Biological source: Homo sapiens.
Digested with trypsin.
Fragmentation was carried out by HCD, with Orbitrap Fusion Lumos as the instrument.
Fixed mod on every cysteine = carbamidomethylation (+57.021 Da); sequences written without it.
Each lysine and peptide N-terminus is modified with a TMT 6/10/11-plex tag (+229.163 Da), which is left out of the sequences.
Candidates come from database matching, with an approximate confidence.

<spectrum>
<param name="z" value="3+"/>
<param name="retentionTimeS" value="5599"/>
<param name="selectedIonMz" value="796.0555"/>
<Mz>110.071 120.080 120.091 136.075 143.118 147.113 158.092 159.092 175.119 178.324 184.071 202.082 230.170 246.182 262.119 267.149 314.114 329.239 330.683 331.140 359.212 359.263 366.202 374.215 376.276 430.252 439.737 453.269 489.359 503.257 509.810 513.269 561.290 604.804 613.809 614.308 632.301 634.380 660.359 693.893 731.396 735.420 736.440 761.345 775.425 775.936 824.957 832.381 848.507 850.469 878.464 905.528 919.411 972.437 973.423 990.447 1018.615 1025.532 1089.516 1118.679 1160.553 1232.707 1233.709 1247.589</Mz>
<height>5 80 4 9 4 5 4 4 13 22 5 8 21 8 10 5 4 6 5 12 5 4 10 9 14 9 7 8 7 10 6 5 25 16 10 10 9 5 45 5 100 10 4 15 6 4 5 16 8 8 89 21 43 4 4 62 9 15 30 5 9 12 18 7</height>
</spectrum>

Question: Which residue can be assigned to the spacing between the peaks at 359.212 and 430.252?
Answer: For a gap of 71.040, the match is alanine (A), with residue mass 71.037.

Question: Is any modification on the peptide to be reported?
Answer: The answer is no.

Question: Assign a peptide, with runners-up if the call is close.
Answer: EAMVAFFNSAVASAEEEQAR
Match confidence: 99%

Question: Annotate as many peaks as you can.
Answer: immonium F (120.08) | y1-17 (158.09) | y1 (175.12) | int(NS-18) (184.07) | int(NS) (202.08) | intact tag (230.17) | int(FN) (262.12) | b1 (359.21) | y3 (374.22) | b2 (430.25) | y4 (503.26) | b3 (561.29) | y5 (632.30) | b4 (660.36) | b5 (731.40) | y6 (761.35) | y7 (832.38) | a6 (850.47) | b6 (878.46) | y8 (919.41) | y9-18 (972.44) | y9-17 (973.42) | y9 (990.45) | b7 (1025.53) | y10 (1089.52) | y11 (1160.55) | y12 (1247.59)